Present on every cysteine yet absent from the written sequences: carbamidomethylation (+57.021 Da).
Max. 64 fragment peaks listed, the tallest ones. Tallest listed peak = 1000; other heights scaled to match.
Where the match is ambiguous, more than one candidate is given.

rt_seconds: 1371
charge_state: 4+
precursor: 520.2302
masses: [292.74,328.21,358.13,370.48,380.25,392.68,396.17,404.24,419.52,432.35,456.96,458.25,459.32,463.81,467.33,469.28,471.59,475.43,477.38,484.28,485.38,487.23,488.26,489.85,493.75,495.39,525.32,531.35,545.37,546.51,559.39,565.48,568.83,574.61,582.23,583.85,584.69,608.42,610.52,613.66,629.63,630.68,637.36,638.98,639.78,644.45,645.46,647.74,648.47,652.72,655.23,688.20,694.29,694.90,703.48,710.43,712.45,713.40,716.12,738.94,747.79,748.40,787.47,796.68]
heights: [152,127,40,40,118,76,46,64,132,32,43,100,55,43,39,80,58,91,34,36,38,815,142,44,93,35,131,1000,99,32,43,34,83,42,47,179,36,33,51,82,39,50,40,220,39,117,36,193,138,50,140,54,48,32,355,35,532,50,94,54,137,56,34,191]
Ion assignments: 531.35 y14+++ or y9-H2O++; 487.23 b5; 712.45 y12++; 703.48 y12-H2O++; 647.74 y11++; 796.68 y14++; 583.85 y10++; 292.74 b6++; 488.26 b5 isotope; 655.23 b7; 747.79 y13++; 328.21 b7++; 716.12 b13++; 475.43 y12+++; 568.83 b11++; 469.28 b5-H2O or y12-H2O+++; 404.24 y4; 358.13 b4
Candidate: RGSGEPAEQSHFM[Oxidation]EDGTAR, firm, 99%
Precursor error: -0.1 ppm; Matched intensity: 61%; Taxon: Mus musculus; Neutral mass: 2076.892 Da; Stretches of unproven order: R1-G4, S10-H11, F12-M13, E14-D15, G16-R19

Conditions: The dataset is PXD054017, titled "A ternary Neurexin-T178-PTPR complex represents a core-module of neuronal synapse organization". Organisms in this study: Mus musculus and Rattus norvegicus. Sample conditions: material: brain membrane fraction; treatment: affinity purification with anti-RTN4R; method: Orbitrap Elite, CID top10. Proteolytic enzyme: trypsin. Low-resolution MS/MS; allow 0.5 m/z on fragment masses.